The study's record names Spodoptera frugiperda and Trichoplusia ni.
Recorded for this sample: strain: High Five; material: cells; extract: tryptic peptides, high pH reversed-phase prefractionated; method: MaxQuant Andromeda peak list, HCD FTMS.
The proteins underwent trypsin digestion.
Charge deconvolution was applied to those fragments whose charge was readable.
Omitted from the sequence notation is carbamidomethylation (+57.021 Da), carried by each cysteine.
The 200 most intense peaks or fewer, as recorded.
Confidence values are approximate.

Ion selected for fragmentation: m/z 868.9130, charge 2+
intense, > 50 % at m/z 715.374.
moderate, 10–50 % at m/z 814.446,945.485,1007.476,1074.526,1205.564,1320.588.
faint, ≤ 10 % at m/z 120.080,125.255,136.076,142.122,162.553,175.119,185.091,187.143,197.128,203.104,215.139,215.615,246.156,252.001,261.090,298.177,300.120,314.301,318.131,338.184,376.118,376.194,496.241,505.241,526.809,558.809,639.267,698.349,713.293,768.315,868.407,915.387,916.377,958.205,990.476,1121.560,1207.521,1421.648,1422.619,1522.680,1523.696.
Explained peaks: y6 (715.374), y8 (945.485), y9 (1074.526), y10 (1205.564), y7 (814.446), y11 (1320.588), y12 (1421.648), y13 (1522.680), b3-H2O (298.177), int TTD (318.131), y13 M+1 (1523.696), y3 (376.194), y1 (175.119), int ME (261.090), b2-H2O (197.128), int TTD-H2O (300.120), b2 (215.139), y6-NH3 (698.349), int TT-H2O (185.091), a2 (187.143), int TT (203.104), y4 (505.241), int DME (376.118)
Proposed peptides:
1. LTTTDMEMVPLENSR | confident, 99%
Formula: C71H121N19O27S2
Calculated monoisotopic mass: 1735.8121 Da
Precursor error: -0.4 ppm
Matched intensity: 80%
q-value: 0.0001
Taxon: Trichoplusia ni
Measured neutral mass: 1735.811 Da
Residues whose order the peaks leave open: L1-T2, P10-L11, N13-S14